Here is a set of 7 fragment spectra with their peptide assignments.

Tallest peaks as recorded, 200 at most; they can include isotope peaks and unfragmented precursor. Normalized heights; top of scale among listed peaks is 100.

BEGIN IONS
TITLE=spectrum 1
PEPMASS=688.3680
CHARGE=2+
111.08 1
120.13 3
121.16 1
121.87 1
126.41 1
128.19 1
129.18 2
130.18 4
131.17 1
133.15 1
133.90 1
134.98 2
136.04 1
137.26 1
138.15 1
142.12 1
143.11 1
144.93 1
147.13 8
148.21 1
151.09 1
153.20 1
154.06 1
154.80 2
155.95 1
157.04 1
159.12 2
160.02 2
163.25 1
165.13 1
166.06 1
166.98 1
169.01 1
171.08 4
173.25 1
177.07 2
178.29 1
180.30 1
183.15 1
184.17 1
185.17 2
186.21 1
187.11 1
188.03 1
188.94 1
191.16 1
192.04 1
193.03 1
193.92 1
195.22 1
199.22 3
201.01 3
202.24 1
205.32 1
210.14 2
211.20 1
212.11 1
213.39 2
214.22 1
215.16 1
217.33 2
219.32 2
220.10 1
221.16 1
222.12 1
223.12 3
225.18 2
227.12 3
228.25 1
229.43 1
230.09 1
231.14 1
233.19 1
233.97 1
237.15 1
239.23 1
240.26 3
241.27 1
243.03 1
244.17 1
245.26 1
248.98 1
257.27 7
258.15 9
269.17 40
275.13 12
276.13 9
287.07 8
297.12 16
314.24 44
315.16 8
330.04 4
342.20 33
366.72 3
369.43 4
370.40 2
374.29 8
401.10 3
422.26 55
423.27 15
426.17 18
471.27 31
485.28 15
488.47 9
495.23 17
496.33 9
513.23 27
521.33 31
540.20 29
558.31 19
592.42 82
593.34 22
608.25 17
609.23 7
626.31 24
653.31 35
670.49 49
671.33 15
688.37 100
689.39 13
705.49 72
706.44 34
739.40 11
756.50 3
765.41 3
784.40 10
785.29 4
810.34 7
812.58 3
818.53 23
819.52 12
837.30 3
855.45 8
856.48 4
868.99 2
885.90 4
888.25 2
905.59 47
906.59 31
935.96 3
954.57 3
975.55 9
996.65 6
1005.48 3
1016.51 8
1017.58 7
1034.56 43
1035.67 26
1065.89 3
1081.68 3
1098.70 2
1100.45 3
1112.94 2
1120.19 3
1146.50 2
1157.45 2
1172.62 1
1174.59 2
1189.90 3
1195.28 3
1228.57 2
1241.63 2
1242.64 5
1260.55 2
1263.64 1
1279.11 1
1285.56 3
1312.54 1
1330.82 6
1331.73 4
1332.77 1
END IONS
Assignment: C[+125.0477]IESLIAVFQK
ID confidence: probable, 90%
Ion assignments: imm F = 120.13, y1-H2O = 129.18, y1-NH3 = 130.18, y1 = 147.13, y2-H2O = 257.27, y2-NH3 = 258.15, y2 = 275.13, a2 = 314.24, b2 = 342.20, y3 = 422.26, y3 M+1 = 423.27, b3 = 471.27, y4 = 521.33, b4-H2O = 540.20, b4 = 558.31, y5 = 592.42, y5 M+1 = 593.34, b5-H2O = 653.31, y6 = 705.49, y6 M+1 = 706.44, b6 = 784.40, b6 M+1 = 785.29, y7 = 818.53, y7 M+1 = 819.52, b7 = 855.45, b7 M+1 = 856.48, y8 = 905.59, y8 M+1 = 906.59, b8 = 954.57, y9 = 1034.56, y9 M+1 = 1035.67

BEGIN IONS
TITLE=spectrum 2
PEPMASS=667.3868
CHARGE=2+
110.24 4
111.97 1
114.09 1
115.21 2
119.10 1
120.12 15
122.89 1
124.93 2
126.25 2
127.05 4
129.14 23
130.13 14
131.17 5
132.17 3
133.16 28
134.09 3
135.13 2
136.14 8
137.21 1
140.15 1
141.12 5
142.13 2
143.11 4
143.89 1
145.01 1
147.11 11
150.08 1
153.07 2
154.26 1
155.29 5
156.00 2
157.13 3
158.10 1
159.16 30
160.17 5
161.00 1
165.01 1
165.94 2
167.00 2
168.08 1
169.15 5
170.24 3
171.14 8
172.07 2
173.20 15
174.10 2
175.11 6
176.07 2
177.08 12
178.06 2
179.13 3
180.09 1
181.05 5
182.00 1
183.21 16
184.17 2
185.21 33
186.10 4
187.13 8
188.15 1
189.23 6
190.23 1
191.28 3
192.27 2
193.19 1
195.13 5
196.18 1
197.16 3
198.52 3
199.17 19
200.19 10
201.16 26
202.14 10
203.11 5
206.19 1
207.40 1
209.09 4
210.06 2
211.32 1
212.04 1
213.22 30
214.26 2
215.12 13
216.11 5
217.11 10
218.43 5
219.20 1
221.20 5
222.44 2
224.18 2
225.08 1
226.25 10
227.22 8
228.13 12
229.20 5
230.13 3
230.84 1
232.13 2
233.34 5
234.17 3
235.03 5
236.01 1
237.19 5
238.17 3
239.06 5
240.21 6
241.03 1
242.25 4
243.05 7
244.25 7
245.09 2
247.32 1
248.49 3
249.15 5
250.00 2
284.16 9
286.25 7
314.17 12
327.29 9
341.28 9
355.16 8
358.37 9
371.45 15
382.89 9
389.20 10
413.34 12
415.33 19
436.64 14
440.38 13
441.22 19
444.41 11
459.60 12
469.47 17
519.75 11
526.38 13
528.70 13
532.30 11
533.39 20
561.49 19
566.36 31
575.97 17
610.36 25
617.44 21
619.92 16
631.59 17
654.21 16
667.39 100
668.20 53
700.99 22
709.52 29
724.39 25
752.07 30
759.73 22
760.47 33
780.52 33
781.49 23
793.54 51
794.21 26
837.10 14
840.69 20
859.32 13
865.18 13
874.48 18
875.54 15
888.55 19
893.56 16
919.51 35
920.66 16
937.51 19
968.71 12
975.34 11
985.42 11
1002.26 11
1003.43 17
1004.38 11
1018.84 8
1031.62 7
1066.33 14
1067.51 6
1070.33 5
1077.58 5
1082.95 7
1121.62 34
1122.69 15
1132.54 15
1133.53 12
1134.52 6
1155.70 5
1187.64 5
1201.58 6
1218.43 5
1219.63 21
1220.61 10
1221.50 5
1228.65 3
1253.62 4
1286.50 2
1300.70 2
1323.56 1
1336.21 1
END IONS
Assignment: VLC[+125.0477]LAVAVGHVK
ID confidence: probable, 90%
Ion assignments: imm H = 110.24, y1-H2O = 129.14, y1 = 147.11, a2 = 185.21, b2-H2O = 195.13, b2 = 213.22, a3 = 413.34, y4 = 440.38, b3 = 441.22, a4 = 526.38, y10++ = 561.49, y6 = 610.36, y7 = 709.52, b6 = 724.39, y8 = 780.52, y9 = 893.56, y10 = 1121.62, y10 M+1 = 1122.69, b11 = 1187.64

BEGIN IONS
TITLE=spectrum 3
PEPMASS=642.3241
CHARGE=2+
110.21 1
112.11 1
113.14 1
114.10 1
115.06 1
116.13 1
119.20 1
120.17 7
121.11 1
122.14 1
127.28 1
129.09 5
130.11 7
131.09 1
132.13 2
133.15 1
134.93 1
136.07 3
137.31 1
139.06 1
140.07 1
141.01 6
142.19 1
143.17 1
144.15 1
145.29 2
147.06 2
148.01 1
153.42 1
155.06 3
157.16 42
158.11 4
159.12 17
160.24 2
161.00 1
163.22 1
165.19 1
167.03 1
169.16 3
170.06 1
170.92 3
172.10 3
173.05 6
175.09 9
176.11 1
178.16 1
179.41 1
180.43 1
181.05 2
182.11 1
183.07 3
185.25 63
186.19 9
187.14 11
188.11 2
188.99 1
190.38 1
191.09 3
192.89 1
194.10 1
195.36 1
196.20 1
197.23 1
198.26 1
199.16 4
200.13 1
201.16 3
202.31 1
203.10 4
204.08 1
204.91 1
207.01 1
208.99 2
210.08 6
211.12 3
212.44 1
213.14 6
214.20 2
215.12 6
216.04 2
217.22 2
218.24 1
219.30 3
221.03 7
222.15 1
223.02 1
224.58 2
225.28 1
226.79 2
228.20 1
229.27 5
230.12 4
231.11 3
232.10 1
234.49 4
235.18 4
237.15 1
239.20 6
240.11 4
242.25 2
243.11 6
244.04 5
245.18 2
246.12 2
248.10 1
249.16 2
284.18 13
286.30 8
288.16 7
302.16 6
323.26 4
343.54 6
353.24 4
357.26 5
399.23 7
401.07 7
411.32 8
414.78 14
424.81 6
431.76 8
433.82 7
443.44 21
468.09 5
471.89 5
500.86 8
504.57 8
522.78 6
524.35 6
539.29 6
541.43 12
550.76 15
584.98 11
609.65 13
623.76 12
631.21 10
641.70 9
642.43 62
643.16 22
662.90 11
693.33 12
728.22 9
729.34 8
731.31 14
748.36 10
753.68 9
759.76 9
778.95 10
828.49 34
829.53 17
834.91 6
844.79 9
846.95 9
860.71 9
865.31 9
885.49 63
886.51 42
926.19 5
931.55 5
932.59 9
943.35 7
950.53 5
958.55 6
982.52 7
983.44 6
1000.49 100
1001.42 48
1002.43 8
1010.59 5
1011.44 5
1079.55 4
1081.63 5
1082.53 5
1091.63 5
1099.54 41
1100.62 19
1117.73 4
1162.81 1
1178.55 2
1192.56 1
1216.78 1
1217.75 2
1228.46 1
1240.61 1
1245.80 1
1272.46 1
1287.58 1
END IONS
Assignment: ALVDGPC[+125.0477]TQVR
ID confidence: probable, 90%
Ion assignments: a2 or y1-H2O = 157.16, y1 = 175.09, b2 = 185.25, b3 = 284.18, b4 = 399.23, y6++ = 414.78, y7++ = 443.44, y9-H2O++ = 541.43, y9++ = 550.76, y5 = 731.31, y6 = 828.49, y6 M+1 = 829.53, y7 = 885.49, y7 M+1 = 886.51, y8 = 1000.49, y8 M+1 = 1001.42, b9 = 1010.59, b10-H2O = 1091.63, y9 = 1099.54, y9 M+1 = 1100.62

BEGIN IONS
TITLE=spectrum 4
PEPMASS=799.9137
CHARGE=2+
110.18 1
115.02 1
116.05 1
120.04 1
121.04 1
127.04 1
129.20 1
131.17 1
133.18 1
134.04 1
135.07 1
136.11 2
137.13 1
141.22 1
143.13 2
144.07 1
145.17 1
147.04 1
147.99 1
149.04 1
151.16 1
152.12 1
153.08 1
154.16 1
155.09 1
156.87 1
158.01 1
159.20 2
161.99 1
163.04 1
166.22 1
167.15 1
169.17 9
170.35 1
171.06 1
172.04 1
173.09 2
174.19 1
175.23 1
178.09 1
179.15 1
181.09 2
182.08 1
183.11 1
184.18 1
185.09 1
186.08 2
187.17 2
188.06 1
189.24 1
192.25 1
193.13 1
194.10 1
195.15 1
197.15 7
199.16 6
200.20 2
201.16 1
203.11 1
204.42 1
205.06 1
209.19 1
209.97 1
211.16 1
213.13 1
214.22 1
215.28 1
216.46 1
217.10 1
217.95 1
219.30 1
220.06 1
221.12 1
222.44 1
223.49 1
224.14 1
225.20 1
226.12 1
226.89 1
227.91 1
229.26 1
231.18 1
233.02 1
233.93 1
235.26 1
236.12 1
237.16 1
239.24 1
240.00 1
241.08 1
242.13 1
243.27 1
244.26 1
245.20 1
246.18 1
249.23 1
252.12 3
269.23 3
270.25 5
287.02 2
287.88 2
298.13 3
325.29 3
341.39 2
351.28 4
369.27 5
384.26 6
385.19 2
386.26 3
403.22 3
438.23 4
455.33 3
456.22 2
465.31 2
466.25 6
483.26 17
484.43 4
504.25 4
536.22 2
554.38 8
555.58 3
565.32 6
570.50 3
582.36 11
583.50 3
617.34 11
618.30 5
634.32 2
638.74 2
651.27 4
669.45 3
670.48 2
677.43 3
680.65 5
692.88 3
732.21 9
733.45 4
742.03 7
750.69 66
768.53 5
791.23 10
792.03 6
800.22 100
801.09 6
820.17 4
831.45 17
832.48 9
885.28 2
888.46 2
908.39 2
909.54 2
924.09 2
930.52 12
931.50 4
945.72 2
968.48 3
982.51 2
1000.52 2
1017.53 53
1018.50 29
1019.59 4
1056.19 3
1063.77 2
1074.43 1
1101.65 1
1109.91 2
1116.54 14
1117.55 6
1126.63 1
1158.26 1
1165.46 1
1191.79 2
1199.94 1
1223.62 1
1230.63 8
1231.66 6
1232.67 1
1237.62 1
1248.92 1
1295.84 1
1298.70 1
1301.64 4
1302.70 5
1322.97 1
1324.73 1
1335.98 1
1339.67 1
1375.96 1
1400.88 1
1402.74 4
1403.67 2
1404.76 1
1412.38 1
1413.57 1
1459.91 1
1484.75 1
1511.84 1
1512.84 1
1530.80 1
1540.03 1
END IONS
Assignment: VPTANVSVVDLTC[+125.0477]R
ID confidence: probable, 90%
Ion assignments: a2 = 169.17, b2 = 197.15, a3 = 270.25, b3 = 298.13, b4-H2O = 351.28, b4 = 369.27, y2-NH3 = 386.26, y2 = 403.22, a5 = 455.33, b5-H2O = 465.31, b5-NH3 = 466.25, b5 = 483.26, b5 M+1 = 484.43, y3 = 504.25, a6 = 554.38, b6-NH3 = 565.32, b6 = 582.36, b6 M+1 = 583.50, y4 = 617.34, y4 M+1 = 618.30, b7 = 669.45, y5 = 732.21, y13++ = 750.69, b8 = 768.53, p-H2O++ = 791.23, y6 = 831.45, y6 M+1 = 832.48, y7 = 930.52, y7 M+1 = 931.50, b10 = 982.51, y8-NH3 = 1000.52, y8 = 1017.53, y8 M+1 = 1018.50, y9 = 1116.54, y9 M+1 = 1117.55, y10 = 1230.63, y10 M+1 = 1231.66, y11 = 1301.64, y12 = 1402.74, y12 M+1 = 1403.67

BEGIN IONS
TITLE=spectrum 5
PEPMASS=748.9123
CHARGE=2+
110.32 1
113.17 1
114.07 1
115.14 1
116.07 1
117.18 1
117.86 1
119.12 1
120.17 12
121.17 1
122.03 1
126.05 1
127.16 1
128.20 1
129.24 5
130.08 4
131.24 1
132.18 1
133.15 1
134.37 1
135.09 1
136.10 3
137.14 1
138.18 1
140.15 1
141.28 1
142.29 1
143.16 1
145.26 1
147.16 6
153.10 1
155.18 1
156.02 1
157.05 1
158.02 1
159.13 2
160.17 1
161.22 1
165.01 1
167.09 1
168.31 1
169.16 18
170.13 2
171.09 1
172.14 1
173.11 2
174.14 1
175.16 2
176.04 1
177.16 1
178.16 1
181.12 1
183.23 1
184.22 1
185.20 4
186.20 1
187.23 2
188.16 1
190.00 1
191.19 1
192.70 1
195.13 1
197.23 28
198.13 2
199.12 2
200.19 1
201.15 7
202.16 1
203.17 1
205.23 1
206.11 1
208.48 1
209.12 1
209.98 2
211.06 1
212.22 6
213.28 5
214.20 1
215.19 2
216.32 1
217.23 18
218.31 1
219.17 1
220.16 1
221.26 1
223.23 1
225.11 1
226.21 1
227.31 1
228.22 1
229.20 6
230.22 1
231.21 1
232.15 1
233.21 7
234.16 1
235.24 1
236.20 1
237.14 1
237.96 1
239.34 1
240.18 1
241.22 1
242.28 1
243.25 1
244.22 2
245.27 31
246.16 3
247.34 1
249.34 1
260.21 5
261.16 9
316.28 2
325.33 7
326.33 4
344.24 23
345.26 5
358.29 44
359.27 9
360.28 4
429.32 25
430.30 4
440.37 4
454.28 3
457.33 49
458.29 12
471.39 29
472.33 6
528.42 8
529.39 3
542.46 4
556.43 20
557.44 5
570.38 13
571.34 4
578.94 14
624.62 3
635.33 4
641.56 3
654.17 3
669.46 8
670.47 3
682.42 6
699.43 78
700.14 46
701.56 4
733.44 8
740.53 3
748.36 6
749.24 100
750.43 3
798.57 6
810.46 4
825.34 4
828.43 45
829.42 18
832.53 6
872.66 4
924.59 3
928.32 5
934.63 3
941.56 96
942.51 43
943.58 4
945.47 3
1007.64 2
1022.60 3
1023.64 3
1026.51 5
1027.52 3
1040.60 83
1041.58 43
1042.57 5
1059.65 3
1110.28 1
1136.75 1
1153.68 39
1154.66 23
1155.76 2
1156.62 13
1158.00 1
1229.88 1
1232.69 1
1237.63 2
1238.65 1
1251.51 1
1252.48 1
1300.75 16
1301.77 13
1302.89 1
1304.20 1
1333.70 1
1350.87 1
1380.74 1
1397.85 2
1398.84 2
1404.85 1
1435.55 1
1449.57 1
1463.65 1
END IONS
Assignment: VPFLVLEC[+125.0477]PNLK
ID confidence: probable, 90%
Ion assignments: imm F = 120.17, y1-H2O = 129.24, y1 = 147.16, a2 = 169.16, b2 = 197.23, y2 = 260.21, a3 = 316.28, b3 = 344.24, a4 = 429.32, y4-NH3 = 454.28, b4 = 457.33, b4 M+1 = 458.29, y4 = 471.39, y4 M+1 = 472.33, a5 = 528.42, b5 = 556.43, b5 M+1 = 557.44, b6 = 669.46, b6 M+1 = 670.47, y5-NH3 = 682.42, y5 = 699.43, b7 = 798.57, y6-H2O = 810.46, y6 = 828.43, y6 M+1 = 829.42, y7-NH3 = 924.59, y7 = 941.56, y7 M+1 = 942.51, y8-H2O = 1022.60, y8-NH3 = 1023.64, b8 = 1026.51, b8 M+1 = 1027.52, y8 = 1040.60, y8 M+1 = 1041.58, y9 = 1153.68, y9 M+1 = 1154.66, y10 = 1300.75, y10 M+1 = 1301.77

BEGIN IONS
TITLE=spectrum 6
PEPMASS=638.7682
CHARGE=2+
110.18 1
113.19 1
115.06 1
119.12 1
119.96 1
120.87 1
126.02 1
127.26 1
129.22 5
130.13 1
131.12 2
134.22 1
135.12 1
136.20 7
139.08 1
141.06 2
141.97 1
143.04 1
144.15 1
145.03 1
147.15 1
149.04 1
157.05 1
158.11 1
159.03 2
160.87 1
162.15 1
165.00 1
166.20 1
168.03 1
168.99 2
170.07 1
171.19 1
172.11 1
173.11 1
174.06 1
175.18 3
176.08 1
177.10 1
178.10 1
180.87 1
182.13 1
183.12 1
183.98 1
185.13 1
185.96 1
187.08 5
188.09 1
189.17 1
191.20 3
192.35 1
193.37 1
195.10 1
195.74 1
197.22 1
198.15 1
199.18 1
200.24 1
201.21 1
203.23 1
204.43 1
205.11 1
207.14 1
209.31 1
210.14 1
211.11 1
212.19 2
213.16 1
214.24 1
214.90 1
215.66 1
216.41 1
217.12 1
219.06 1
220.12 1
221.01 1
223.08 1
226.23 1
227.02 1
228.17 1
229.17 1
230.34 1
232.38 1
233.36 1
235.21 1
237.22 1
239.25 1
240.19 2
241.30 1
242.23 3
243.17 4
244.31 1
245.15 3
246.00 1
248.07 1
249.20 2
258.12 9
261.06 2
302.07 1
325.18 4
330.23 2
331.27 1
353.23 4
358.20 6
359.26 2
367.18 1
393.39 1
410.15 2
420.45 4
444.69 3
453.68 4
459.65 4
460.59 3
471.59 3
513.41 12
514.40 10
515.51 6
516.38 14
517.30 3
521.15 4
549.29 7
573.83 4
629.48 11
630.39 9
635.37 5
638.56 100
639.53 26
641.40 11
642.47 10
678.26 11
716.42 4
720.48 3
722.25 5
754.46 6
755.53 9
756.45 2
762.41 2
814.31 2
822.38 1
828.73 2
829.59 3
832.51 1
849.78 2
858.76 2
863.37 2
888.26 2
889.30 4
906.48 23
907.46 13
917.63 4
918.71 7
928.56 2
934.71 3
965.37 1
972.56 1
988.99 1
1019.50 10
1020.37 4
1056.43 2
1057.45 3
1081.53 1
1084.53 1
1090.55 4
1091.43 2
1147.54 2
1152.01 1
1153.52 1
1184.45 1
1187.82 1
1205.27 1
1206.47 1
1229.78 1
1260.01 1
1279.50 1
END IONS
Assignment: EGALC[+125.0477]EENMR
ID confidence: probable, 90%
Ion assignments: y1-NH3 = 158.11, a2 = 159.03, b2-H2O = 168.99, y1 = 175.18, b2 = 187.08, b3-H2O = 240.19, b3 = 258.12, b4-H2O = 353.23, y6++ = 453.68, y4 = 549.29, p-H2O++ = 629.48, y5 = 678.26, y6-NH3 = 889.30, y6 = 906.48, y6 M+1 = 907.46, y7 = 1019.50, y7 M+1 = 1020.37, b9-H2O = 1084.53, y8 = 1090.55, y8 M+1 = 1091.43, y9 = 1147.54

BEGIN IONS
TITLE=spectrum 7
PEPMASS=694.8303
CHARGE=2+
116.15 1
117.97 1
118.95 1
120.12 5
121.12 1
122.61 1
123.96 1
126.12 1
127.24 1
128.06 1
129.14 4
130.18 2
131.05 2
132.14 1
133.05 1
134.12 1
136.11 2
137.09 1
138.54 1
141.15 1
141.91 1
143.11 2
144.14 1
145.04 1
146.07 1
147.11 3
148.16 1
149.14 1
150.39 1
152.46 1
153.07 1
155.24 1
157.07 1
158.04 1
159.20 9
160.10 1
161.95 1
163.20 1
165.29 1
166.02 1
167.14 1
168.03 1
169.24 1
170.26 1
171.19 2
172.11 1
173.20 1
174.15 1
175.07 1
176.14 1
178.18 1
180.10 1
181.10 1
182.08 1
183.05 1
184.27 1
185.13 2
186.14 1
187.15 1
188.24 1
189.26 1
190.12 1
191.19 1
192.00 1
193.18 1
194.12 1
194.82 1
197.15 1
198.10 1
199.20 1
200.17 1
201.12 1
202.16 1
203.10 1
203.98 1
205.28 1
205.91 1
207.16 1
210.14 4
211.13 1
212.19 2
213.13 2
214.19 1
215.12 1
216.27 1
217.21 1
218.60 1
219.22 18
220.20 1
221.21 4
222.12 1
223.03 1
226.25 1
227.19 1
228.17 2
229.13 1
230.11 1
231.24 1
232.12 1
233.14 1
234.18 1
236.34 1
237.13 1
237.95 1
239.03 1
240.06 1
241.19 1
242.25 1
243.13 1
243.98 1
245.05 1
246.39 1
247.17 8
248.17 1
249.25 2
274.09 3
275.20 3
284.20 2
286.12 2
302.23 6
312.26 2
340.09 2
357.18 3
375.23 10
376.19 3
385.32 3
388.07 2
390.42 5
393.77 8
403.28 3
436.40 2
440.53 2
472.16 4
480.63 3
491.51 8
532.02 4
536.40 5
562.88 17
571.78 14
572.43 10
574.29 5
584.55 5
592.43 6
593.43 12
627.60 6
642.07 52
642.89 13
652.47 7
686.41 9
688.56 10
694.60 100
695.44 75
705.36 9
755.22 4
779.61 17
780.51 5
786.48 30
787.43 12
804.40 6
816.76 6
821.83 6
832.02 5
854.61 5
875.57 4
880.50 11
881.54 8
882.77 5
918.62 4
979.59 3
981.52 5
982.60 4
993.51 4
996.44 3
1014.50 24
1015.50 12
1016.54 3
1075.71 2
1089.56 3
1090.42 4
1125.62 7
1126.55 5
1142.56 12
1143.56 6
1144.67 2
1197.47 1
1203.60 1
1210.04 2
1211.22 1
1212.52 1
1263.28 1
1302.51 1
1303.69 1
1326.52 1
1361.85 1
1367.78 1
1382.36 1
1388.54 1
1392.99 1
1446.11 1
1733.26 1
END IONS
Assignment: FVQC[+125.0477]PDGELQK
ID confidence: probable, 90%
Ion assignments: y1-H2O = 129.14, y1 = 147.11, a2 = 219.22, b2 = 247.17, y2 = 275.20, b3-H2O = 357.18, b3 = 375.23, b3 M+1 = 376.19, y7++ = 393.77, y9-H2O++ = 562.88, y9++ = 571.78, y5 = 574.29, y7 = 786.48, y7 M+1 = 787.43, y8-H2O = 996.44, y8 = 1014.50, y8 M+1 = 1015.50, y9-NH3 = 1125.62, y9-NH3 M+1 = 1126.55, y9 = 1142.56, y9 M+1 = 1143.56

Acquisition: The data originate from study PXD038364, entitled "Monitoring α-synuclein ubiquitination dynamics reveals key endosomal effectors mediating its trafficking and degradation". The analysed material came from Homo sapiens. The study asks how newly ubiquitinated alpha-synuclein is trafficked and degraded, using a fluorescence complementation assay in living cells. Alpha-synuclein immunoprecipitates from HEK293 cells co-expressing alpha-synuclein with wild-type or conjugation-deficient (deltaGG) ubiquitin were analysed by label-free LC-MS/MS to find interacting proteins and ubiquitin chain types. Anti-alpha-synuclein immunoprecipitation, on-bead reduction, iodoacetamide alkylation, SMART Digest trypsin at 70°C; nanoLC on 50 cm EasySpray column, 60 min gradient; Orbitrap Fusion Lumos or Q Exactive, HCD with ion trap MS2, label-free MaxQuant quantification. The protease here was trypsin. Fragment tolerance: 0.5 m/z.